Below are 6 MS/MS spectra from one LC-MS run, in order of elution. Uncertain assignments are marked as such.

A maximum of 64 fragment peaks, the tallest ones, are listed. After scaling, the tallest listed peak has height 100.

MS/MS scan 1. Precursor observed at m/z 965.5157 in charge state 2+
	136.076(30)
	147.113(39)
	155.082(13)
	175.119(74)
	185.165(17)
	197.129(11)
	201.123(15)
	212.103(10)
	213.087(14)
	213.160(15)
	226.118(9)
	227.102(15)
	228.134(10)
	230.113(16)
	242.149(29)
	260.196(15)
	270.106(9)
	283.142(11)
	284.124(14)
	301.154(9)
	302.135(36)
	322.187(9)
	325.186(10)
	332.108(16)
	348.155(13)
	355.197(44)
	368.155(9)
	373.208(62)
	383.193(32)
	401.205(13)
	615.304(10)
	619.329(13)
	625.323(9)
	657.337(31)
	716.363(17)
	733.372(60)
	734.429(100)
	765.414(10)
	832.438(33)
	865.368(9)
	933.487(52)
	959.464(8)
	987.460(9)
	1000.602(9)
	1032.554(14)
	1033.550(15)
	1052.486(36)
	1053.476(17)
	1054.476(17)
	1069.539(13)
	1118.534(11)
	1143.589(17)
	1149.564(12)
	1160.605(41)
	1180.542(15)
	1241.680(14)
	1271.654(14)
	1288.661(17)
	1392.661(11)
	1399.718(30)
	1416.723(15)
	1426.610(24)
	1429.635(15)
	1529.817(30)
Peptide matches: {"Q[Deamidated]TAVLQQQVTVNTEELK": "60%", "QTAVLQQQVTVNTEELK via the M+1 peak": "30%"}
Either deamidation, or the instrument picked a heavier isotope.
Marked peaks, taking the likeliest candidate:
  147.113 y1
  213.087 b2-H2O
  260.196 y2
  284.124 b3-H2O
  302.135 b3
  373.208 a4
  383.193 b4-H2O
  401.205 b4
  619.329 y5
  625.323 b6-NH3
  733.372 y6
  765.414 y13^2
  832.438 y7
  933.487 y8
  1032.554 y9
  1033.550 y9 isotope
  1143.589 y10-NH3
  1160.605 y10
  1271.654 y11-NH3
  1288.661 y11
  1399.718 y12-NH3
  1416.723 y12
  1529.817 y13

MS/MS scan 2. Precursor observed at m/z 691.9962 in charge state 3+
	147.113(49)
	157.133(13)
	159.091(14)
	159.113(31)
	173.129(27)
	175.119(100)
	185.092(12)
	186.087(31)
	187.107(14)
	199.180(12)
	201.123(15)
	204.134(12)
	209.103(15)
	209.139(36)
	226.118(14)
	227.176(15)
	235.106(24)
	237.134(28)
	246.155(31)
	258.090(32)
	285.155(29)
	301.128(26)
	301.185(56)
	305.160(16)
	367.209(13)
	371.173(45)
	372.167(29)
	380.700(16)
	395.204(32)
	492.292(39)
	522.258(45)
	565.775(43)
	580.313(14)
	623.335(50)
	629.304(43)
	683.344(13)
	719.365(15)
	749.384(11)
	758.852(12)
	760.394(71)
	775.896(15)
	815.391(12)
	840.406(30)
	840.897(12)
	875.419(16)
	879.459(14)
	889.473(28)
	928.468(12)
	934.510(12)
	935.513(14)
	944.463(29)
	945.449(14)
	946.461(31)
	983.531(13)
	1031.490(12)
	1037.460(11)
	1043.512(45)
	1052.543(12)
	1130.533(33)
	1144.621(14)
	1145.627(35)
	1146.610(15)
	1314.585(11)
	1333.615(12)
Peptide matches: {"SVAHYALSDSPADHMGFLR": "99%"}
Marked peaks:
  159.113 a2
  173.129 LS-CO internal
  175.119 y1
  185.092 SP internal
  187.107 b2
  201.123 LS internal
  209.103 AH internal
  235.106 YA internal
  301.128 HY internal
  367.209 a4
  372.167 AHY internal
  380.700 y6^2
  395.204 b4
  492.292 y4
  522.258 y9^2
  565.775 y10^2
  623.335 y5
  629.304 b6
  758.852 y14^2
  760.394 y6
  840.406 y15^2
  875.419 y7
  946.461 y8
  1031.490 b10
  1043.512 y9
  1130.533 y10
  1314.585 b13

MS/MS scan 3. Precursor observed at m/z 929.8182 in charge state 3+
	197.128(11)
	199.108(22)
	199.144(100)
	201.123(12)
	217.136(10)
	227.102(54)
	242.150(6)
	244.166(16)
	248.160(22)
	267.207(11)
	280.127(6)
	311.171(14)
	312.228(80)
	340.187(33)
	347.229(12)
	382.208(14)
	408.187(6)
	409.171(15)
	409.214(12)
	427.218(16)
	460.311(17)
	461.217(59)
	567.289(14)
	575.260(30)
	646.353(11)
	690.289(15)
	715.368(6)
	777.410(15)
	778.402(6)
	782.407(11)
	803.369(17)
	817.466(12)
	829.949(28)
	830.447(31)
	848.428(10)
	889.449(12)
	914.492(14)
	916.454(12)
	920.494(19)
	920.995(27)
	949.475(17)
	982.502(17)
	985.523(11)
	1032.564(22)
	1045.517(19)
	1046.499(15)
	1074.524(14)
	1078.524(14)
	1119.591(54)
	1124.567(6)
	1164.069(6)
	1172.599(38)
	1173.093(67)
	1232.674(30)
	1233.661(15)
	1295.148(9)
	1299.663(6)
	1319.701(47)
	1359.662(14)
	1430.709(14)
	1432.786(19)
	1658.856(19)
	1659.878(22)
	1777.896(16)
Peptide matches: {"VVLMPVNAGQPLHASNIELLDNPGC[Carbamidomethyl]K via the M+1 peak": "85%"}
Marked peaks:
  199.144 b2
  311.171 PVN internal
  312.228 b3
  382.208 PVNA internal
  461.217 y4
  567.289 PVNAGQ internal
  575.260 y5
  690.289 y6
  803.369 y7
  889.449 y16^2
  916.454 y8
  1074.524 y20^2
  1164.069 y22-NH3^2
  1172.599 y22^2
  1173.093 y22^2 isotope
  1359.662 y12
  1430.709 y13
  1777.896 y16

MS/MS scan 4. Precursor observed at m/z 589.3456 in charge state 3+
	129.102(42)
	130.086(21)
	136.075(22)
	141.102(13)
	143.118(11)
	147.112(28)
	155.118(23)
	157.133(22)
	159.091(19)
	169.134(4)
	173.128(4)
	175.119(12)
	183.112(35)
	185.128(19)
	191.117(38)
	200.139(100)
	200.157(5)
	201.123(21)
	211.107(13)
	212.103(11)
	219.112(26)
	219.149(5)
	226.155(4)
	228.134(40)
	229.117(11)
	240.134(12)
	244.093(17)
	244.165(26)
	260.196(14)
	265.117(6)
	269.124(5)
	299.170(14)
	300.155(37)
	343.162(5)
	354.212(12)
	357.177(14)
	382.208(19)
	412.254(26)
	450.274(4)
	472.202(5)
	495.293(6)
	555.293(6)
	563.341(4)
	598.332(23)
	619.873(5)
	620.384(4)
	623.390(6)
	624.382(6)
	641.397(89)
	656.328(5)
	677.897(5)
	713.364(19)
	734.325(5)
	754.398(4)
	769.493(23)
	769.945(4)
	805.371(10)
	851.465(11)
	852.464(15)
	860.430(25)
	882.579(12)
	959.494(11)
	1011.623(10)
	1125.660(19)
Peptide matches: {"NLALDINELKPGNLLK via the M+1 peak": "90%"}
Marked peaks:
  129.102 y1-H2O
  130.086 y1-NH3
  147.112 y1
  157.133 LA-CO internal
  185.128 LA internal
  200.139 a2
  201.123 LD-CO internal
  211.107 b2-NH3
  226.155 KP internal
  228.134 b2
  229.117 LD internal
  244.093 NE internal
  244.165 y4^2
  260.196 y2
  269.124 PGN internal
  299.170 b3
  300.155 ALD internal
  343.162 DIN internal
  357.177 INE internal
  382.208 PGNL internal
  412.254 b4
  472.202 DINE internal
  495.293 PGNLL internal
  563.341 y10^2
  619.873 y11^2
  641.397 y6
  754.398 b7
  769.493 y7
  882.579 y8
  1011.623 y9
  1125.660 y10

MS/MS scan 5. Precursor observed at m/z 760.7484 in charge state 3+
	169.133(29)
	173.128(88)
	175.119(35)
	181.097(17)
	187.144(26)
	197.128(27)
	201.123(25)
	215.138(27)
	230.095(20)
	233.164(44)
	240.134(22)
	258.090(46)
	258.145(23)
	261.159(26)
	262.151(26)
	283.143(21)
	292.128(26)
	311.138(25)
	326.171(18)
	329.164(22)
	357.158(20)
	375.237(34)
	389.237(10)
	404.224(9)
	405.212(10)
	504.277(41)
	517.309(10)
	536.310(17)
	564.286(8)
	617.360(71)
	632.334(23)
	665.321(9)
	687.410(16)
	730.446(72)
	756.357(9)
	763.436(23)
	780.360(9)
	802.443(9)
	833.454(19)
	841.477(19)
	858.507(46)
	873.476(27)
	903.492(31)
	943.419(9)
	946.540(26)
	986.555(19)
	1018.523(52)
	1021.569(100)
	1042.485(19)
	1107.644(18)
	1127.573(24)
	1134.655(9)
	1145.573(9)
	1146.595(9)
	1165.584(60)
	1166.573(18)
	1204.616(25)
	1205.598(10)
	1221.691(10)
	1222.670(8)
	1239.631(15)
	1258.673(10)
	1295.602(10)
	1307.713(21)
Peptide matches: {"LFEKPLDSQSIYQLIEISR via the M+1 peak": "90%"}
Marked peaks:
  175.119 y1
  233.164 a2
  261.159 b2
  262.151 y2
  326.171 PLD internal
  375.237 y3
  405.212 FEK internal
  504.277 y4
  564.286 b10-H2O^2
  617.360 y5
  730.446 y6
  841.477 y7-NH3
  858.507 y7
  1021.569 y8
  1127.573 b10-H2O
  1134.655 y9
  1145.573 b10
  1221.691 y10
  1258.673 b11

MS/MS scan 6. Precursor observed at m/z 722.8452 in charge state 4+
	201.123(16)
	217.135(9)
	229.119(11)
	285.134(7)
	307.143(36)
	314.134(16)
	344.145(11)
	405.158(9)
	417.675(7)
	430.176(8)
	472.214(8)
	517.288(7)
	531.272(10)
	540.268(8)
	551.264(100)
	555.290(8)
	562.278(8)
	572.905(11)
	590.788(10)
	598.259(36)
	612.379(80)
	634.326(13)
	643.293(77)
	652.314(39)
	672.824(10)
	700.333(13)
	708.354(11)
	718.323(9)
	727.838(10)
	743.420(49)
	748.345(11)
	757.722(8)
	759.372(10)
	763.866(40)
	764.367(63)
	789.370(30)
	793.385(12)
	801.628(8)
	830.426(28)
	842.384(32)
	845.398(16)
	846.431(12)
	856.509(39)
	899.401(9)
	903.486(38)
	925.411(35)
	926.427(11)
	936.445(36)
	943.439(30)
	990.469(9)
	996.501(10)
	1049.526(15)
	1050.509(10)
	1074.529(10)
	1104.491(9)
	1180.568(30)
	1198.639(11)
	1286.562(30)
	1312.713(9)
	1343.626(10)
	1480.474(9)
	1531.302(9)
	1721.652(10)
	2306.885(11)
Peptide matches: {"QAGSDRPFTLDDLQYMIFHTPFC[Carbamidomethyl]K via the M+1 peak": "85%"}
Marked peaks:
  201.123 LD-CO internal
  229.119 LD internal
  285.134 FH internal
  307.143 y2
  344.145 LDD internal
  405.158 PFC[Carbamidomethyl] internal
  472.214 b9-NH3^2
  551.264 y4
  590.788 y9^2
  598.259 b6-NH3
  643.293 b12-H2O^2
  652.314 y5
  672.824 y22^4
  700.333 b13-NH3^2
  727.838 y11-NH3^2
  763.866 b14-H2O^2
  764.367 b14-NH3^2
  789.370 y6
  842.384 b8-NH3
  845.398 b15-H2O^2
  899.401 y14-NH3^2
  936.445 y7
  943.439 b9-NH3
  1049.526 y8
  1180.568 y9
  1286.562 b12-NH3
  1343.626 y10

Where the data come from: Sample from Homo sapiens. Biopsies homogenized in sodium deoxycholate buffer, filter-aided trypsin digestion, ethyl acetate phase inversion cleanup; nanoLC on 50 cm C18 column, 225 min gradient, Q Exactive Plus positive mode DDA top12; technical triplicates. Experimental condition: material: colon mucosa biopsy; clinical group: rheumatoid arthritis, gastrointestinal healthy; method: label-free LC-MS/MS, Q Exactive Plus, positive DDA. Digest: trypsin. Fragmentation used: HCD.